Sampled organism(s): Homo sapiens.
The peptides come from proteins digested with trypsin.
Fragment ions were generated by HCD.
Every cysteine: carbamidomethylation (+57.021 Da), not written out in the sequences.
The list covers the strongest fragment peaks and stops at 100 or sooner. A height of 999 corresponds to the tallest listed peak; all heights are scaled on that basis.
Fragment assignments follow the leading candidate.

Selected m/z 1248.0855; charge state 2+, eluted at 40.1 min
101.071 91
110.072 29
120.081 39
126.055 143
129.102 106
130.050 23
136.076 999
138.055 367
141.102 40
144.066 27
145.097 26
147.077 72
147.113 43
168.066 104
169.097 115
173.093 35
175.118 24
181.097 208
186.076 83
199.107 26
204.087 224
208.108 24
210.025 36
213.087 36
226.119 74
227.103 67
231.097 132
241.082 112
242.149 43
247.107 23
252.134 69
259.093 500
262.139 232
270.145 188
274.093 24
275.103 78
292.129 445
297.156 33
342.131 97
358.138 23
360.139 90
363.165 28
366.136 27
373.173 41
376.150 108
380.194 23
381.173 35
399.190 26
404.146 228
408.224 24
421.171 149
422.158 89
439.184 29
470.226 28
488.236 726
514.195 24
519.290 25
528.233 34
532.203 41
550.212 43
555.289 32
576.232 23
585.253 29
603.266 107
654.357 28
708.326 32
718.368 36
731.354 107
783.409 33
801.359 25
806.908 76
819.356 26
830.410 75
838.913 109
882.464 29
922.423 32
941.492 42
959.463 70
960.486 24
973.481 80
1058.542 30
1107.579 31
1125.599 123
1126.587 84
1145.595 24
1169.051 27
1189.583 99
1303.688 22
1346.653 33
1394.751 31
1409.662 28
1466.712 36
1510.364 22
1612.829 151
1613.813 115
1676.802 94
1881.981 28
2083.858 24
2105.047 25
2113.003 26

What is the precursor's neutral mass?
A neutral mass of 2494.156 Da follows from (m/z − 1.00728) × 2.

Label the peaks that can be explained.
147.113 [y1], 262.139 [y2], 488.236 [y4], 603.266 [y5], 731.354 [y6], 830.410 [y7], 959.463 [y8], 1058.542 [y9], 1409.662 [y12], 1676.802 [y15], 838.913 [y15^2], 973.481 [y18^2], 259.093 [b2], 422.158 [b3], 550.212 [b4], 819.356 [b7], 129.102 [y1-H2O], 373.173 [y3-H2O], 470.226 [y4-H2O], 585.253 [y5-H2O], 1612.829 [y15-CH4SO], 241.082 [b2-H2O], 404.146 [b3-H2O], 532.203 [b4-H2O], 231.097 [a2], 141.102 [PA-CO internal], 145.097 [AT-CO internal], 169.097 [PA internal], 173.093 [AT internal], 181.097 [TP-H2O internal], 199.107 [TP internal], 213.087 [DP internal], 226.119 [QP internal], 227.103 [PE internal], 252.134 [PAT-H2O internal], 270.145 [PAT internal], 292.129 [YQ internal], 297.156 [QPA internal], 342.131 [DPE internal], 421.171 [EYQ internal], 101.071 [immonium Q], 120.081 [immonium F], 136.076 [immonium Y]

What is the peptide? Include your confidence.
EEYQPATPGLGM(ox)FVEVKDPEDK [secure]

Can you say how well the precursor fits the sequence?
theoretical_mz=1248.0860; error=-0.4 ppm.

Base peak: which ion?
It is immonium Y at m/z 136.076: the immonium ion of tyrosine.